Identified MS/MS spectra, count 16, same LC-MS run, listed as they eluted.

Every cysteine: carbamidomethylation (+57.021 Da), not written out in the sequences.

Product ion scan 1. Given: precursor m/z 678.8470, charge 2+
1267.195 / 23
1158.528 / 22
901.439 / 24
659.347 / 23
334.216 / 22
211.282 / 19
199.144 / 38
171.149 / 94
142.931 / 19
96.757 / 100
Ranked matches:
* VVEQNQQDLQR: probable
Modifications: none
Residues the ladder does not order: E3-Q4, N5-Q6, Q7-R11
Labelled peaks: 171.149 a2, 199.144 b2, 659.347 y5, 901.439 y7, 1158.528 y9

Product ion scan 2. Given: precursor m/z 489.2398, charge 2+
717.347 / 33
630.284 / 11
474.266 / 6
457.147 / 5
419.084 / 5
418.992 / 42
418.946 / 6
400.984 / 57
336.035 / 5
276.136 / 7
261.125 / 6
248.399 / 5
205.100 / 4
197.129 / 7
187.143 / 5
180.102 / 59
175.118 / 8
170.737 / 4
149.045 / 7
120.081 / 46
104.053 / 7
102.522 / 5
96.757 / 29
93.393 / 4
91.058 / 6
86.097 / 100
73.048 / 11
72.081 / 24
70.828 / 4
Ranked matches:
* IM(+15.99)NEEGLR: probable
Modifications: oxidation on M2
Residues the ladder does not order: I1-M2, N3-E4, E5-L7
Labelled peaks: 86.097 immonium L/I, 104.053 immonium M, 175.118 y1, 197.129 b2-64, 261.125 b2, 474.266 y4, 717.347 y6

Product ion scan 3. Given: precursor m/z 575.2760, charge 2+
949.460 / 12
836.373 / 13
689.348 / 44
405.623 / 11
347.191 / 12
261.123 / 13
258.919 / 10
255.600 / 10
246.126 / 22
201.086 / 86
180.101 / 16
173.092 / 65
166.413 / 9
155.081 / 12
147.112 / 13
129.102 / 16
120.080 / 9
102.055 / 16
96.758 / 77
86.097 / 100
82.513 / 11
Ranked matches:
* AELM(+15.99)LNDAEK: confident
Modifications: oxidation on M4
Residues the ladder does not order: A1-E2, L5-D7, A8-E9
Labelled peaks: 86.097 immonium L/I, 102.055 immonium E, 129.102 y1-18, 147.112 y1, 173.092 a2, 201.086 b2, 261.123 int(LM(+15.99)), 347.191 y3, 689.348 y6, 836.373 y7, 949.460 y8

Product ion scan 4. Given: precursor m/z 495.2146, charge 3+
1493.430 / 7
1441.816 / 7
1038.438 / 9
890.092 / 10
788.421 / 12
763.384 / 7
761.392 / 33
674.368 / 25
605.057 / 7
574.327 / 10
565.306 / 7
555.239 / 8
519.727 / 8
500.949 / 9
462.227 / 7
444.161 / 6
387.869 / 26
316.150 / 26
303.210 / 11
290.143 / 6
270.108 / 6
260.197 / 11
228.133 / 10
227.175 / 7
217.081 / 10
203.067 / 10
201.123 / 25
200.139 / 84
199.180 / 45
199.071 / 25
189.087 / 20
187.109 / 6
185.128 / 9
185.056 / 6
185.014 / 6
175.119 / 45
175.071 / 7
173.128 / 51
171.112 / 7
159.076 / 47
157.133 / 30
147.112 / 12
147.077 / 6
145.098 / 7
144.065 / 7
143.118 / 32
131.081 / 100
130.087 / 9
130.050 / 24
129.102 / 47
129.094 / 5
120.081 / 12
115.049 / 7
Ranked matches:
* SADTAGDDDAFDRK: probable
Modifications: none
Residues the ladder does not order: S1-A2, D3-T4, G6-A10, F11-D12
Labelled peaks: 120.081 immonium F, 129.102 y1-18, 130.087 y1-17, 131.081 a2, 147.112 y1, 159.076 b2, 303.210 y2, 519.727 y9(2+), 555.239 y10(2+), 565.306 y4, 1038.438 y9

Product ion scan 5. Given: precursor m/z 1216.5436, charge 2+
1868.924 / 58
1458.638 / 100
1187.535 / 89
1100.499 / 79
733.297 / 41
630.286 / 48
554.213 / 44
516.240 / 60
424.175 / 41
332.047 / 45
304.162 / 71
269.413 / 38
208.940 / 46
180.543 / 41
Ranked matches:
* LCAQEMIQGDVSPGASASNPDER: probable
Modifications: only the fixed ones
Residues the ladder does not order: L1-M6, I7-Q8, G9-V11, P13-S18, P20-D21, E22-R23
Labelled peaks: 304.162 y2, 516.240 y4, 630.286 y5, 733.297 b6, 1100.499 y11, 1187.535 y12, 1458.638 y15

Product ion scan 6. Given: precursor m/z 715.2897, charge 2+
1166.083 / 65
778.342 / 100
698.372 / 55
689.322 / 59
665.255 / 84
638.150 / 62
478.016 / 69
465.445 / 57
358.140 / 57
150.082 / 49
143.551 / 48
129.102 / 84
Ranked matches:
* GANDFM(+15.99)LDEMDR: probable
Modifications: oxidation on M6
Residues the ladder does not order: G1-D4, F5-M6, D8-R12
Labelled peaks: 358.140 b4, 665.255 y5, 778.342 y6

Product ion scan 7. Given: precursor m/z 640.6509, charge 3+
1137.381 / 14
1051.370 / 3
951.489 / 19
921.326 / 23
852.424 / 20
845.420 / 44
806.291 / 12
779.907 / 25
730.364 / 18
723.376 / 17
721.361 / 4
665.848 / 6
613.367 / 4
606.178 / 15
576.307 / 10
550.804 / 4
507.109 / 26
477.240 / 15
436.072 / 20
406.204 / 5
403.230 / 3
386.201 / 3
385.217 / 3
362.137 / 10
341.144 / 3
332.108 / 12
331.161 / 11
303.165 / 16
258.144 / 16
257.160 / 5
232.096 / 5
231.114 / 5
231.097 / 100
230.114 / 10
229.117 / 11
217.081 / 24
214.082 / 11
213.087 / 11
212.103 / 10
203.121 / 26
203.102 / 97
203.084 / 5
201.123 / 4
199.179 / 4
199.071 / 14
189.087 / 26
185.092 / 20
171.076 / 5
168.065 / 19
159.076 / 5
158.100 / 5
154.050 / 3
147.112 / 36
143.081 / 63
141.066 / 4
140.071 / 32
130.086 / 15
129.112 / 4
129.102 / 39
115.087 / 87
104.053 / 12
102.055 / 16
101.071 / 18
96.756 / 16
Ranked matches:
* TEMVETETERTPLQQK: confident
Modifications: none
Residues the ladder does not order: T1-E2, T6-E7, T8-T11, P12-L13
Labelled peaks: 101.071 immonium Q, 102.055 immonium E, 104.053 immonium M, 129.102 y1-18, 129.112 immonium R, 130.086 y1-17, 147.112 y1, 203.102 a2, 213.087 b2-18, 231.097 b2, 257.160 y2-18, 258.144 y2-17, 362.137 b3, 385.217 y3-18, 386.201 y3-17, 403.230 y3, 550.804 y9(2+), 613.367 y5, 665.848 y11(2+), 721.361 y12-18(2+), 730.364 y12(2+), 779.907 y13(2+), 845.420 y14(2+)

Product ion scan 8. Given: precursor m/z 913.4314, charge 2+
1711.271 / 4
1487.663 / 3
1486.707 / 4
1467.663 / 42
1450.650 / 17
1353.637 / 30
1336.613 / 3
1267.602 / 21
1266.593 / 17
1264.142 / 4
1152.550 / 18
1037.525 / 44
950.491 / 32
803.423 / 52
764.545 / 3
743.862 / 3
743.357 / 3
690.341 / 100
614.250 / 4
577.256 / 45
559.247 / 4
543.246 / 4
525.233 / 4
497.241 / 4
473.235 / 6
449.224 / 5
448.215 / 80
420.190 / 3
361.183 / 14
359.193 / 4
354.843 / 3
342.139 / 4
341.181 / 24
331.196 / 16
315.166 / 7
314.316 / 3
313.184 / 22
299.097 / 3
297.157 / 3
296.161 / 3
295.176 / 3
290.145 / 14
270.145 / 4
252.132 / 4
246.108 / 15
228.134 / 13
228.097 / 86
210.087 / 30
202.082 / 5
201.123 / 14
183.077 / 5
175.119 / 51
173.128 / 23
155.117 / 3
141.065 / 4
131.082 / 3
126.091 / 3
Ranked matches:
* ASSLNSNDSFILESADR: confident
Modifications: none
Residues the ladder does not order: A1-S3
Labelled peaks: 131.082 a2, 141.065 b2-18, 173.128 int(SL-28), 175.119 y1, 201.123 int(SL), 202.082 int(NS), 228.097 b3-18, 228.134 int(LN), 246.108 b3, 290.145 y2, 297.157 int(SLN-18), 315.166 int(SLN), 331.196 a4, 341.181 b4-18, 359.193 b4, 361.183 y3, 448.215 y4, 473.235 b5, 543.246 b6-17, 559.247 y5-18, 577.256 y5, 690.341 y6, 803.423 y7, 950.491 y8, 1037.525 y9, 1152.550 y10, 1266.593 y11, 1267.602 y11 13C, 1336.613 y12-17, 1353.637 y12, 1450.650 y13-17, 1467.663 y13

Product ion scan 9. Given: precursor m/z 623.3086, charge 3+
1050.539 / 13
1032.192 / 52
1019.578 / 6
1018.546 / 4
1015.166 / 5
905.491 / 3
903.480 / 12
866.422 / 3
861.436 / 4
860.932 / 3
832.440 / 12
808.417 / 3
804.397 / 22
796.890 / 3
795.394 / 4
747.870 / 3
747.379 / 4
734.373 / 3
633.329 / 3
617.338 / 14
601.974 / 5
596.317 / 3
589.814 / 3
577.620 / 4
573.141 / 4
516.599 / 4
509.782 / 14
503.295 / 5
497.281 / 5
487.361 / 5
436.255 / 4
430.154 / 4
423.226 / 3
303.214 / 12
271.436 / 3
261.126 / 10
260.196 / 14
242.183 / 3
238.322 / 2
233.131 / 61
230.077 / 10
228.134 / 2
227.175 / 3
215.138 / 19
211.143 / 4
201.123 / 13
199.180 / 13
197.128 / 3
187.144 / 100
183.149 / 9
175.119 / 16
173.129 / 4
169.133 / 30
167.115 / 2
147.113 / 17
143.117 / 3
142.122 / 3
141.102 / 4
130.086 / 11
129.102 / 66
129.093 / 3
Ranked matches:
* M(+15.99)INDAEKFADDDKVLK: confident
Modifications: oxidation on M1
Residues the ladder does not order: D4-E6, K13-V14
Labelled peaks: 129.102 y1-18, 130.086 y1-17, 147.113 y1, 197.128 b2-64, 233.131 a2, 242.183 y2-18, 260.196 y2, 261.126 b2, 430.154 int(NDAE), 487.361 y4, 589.814 y10(2+), 601.974 p-64(3+), 747.379 y13(2+), 795.394 y14-18(2+), 804.397 y14(2+), 832.440 y7, 860.932 y15(2+), 861.436 y15(2+) 13C, 903.480 y8, 1050.539 y9

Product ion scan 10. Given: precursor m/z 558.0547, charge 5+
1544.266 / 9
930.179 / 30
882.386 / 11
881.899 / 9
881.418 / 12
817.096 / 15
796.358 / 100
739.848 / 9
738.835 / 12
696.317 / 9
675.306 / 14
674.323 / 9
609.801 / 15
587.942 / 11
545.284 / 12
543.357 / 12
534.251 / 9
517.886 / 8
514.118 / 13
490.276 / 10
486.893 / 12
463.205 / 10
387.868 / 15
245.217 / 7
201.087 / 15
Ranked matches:
* AEEMHQGLEGIDEEENKLRDQCR: probable
Modifications: only the fixed ones
Residues the ladder does not order: A1-E2, E3-E9, G10-I11, N16-D20, Q21-R23
Labelled peaks: 201.087 b2, 463.205 y3, 545.284 y8(2+), 587.942 y14(3+), 609.801 y9(2+), 674.323 y10(2+), 738.835 y11(2+), 796.358 y12(2+), 881.418 y14(2+)

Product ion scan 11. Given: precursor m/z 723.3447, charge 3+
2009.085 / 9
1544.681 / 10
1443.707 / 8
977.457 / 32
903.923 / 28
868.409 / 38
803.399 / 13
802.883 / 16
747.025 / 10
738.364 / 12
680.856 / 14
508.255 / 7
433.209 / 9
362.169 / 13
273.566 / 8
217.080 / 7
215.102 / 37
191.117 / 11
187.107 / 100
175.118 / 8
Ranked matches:
* DVFAMEDLSESDAREIAAAK: probable
Modifications: none
Residues the ladder does not order: D1-V2, L8-K20
Labelled peaks: 187.107 a2, 215.102 b2, 217.080 int(SE), 362.169 b3, 433.209 b4, 680.856 y13(2+), 738.364 y14(2+), 802.883 y15(2+), 868.409 y16(2+), 903.923 y17(2+), 977.457 y18(2+)

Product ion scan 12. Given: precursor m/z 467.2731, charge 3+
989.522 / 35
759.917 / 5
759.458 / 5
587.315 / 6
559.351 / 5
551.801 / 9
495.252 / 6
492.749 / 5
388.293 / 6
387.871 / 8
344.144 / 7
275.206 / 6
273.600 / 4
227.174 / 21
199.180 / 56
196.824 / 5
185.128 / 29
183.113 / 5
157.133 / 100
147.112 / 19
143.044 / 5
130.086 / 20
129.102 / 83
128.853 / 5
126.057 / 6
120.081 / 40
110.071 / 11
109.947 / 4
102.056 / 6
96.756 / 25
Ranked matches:
* ILAIDDLEELKK: confident
Modifications: none
Residues the ladder does not order: I4-D6, L7-E9
Labelled peaks: 102.056 immonium E, 129.102 y1-18, 130.086 y1-17, 147.112 y1, 199.180 a2, 227.174 b2, 275.206 y2, 344.144 int(IDD), 388.293 y3, 551.801 y9(2+), 587.315 y10(2+), 759.458 y6

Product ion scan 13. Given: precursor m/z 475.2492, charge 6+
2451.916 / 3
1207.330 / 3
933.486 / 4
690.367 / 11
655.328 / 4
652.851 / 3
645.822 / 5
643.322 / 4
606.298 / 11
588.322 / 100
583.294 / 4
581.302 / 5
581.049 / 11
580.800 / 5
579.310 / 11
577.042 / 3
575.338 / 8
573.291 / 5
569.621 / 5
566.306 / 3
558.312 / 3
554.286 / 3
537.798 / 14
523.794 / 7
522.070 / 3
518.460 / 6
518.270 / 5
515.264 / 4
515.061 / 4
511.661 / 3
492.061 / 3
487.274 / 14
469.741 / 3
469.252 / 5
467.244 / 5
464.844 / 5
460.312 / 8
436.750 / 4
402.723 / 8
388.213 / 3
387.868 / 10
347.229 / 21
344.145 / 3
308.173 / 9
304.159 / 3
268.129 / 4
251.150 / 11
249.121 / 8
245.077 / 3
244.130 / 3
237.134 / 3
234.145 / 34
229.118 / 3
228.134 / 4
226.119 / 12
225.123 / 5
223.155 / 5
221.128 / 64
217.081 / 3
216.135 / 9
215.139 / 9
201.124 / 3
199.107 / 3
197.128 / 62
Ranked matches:
* ELNGIHLHVQATDKDELDKDDILSK: probable
Modifications: none
Residues the ladder does not order: E1-K14, D15-E16, D18-K19, S24-K25
Labelled peaks: 215.139 a2, 216.135 y2-18, 225.123 b2-18, 234.145 y2, 308.173 int(GIH), 344.145 int(DDI), 347.229 y3, 460.312 y4, 467.244 y8(2+), 487.274 int(HLHV), 523.794 y9(2+), 558.312 y5-17, 575.338 y5, 579.310 y10-18(2+), 645.822 y11(2+), 690.367 y6, 933.486 y8

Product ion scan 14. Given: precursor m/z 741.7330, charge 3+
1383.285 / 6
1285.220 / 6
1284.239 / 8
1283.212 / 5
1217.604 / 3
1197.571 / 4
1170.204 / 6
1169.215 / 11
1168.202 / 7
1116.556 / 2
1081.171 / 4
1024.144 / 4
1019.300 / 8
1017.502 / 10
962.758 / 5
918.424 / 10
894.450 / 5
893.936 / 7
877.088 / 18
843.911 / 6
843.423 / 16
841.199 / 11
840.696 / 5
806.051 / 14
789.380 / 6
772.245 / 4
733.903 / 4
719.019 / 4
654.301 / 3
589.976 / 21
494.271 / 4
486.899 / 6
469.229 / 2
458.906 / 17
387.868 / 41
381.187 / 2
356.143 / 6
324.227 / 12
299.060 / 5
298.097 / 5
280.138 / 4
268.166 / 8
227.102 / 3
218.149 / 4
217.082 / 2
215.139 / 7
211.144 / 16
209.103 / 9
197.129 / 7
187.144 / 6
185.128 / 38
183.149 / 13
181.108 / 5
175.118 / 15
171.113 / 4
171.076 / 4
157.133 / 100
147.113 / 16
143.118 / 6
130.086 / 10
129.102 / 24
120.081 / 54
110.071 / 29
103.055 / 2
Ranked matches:
* LPLLTPEELTVVEADNKADR: confident
Modifications: none
Residues the ladder does not order: L1-P2, P6-L9, A14-D19
Labelled peaks: 175.118 y1, 183.149 a2, 211.144 b2, 324.227 b3, 789.380 y7, 843.423 y15(2+), 893.936 y16(2+), 918.424 y8, 1017.502 y9, 1116.556 y10, 1217.604 y11

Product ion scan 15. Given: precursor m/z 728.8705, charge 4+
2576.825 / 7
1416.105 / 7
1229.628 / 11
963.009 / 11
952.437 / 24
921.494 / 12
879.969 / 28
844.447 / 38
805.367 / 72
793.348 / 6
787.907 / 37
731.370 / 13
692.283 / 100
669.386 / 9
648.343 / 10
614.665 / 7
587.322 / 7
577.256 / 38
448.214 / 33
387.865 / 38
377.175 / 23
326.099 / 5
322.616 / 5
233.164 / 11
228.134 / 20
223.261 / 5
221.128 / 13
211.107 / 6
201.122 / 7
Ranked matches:
* AIKENLPTAEHEQLLATTFIDEASDR: probable
Modifications: none
Residues the ladder does not order: A1-L6, P7-Q13, S24-R26
Labelled peaks: 228.134 int(NL), 377.175 y3, 448.214 y4, 577.256 y5, 669.386 b6, 692.283 y6, 731.370 b13(2+), 787.907 b14(2+), 805.367 y7, 844.447 b15(2+), 879.969 b16(2+), 921.494 b9-17, 952.437 y8

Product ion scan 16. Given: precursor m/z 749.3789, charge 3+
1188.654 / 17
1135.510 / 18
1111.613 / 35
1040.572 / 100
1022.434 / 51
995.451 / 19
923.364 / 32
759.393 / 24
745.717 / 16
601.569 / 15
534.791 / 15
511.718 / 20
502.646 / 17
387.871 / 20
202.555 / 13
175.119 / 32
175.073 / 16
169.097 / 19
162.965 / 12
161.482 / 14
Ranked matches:
* RFGSEGCEVIAPALQEIVDR: probable
Modifications: only the fixed ones
Residues the ladder does not order: R1-E8, P12-L14, Q15-D19
Labelled peaks: 169.097 int(AP), 175.119 y1, 511.718 b9(2+), 759.393 y6, 923.364 b8, 1022.434 b9, 1040.572 y9, 1111.613 y10, 1135.510 b10

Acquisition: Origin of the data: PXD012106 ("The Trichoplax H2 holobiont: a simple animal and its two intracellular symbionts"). Sample from Trichoplax sp. H2. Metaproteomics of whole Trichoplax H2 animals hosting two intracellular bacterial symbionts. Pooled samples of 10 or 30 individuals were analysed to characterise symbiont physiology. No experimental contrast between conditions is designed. Conditions of this sample: material: whole animals. Protease used: trypsin. Spectra from Q Exactive, fragmentation method HCD.